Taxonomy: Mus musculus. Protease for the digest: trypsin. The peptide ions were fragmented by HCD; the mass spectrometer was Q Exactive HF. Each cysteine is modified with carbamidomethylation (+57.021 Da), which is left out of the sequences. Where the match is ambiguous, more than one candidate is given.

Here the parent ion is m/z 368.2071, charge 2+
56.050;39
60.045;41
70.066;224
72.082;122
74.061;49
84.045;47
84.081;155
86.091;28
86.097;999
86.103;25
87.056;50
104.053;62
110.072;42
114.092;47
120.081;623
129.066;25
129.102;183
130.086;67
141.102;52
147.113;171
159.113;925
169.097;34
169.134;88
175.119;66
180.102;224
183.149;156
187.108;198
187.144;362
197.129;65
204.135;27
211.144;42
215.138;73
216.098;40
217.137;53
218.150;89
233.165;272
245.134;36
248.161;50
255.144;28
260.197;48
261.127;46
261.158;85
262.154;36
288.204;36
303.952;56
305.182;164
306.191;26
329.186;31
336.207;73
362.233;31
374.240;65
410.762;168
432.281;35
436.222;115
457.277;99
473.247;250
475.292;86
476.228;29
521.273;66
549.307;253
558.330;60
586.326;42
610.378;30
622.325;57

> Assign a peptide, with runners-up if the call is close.
SVLMGTK
Est. probability: 99%
Could also be: none found

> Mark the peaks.
147.113 -> y1 | 248.161 -> y2 | 305.182 -> y3 | 436.222 -> y4 | 549.307 -> y5 | 187.108 -> b2 | 129.102 -> y1-H2O | 130.086 -> y1-NH3 | 169.097 -> b2-H2O | 60.045 -> a1 | 159.113 -> a2 | 217.137 -> int(LM-CO) | 245.134 -> int(LM) | 72.082 -> imm V | 74.061 -> imm T | 84.081 -> imm K-NH3 | 86.097 -> imm L/I | 104.053 -> imm M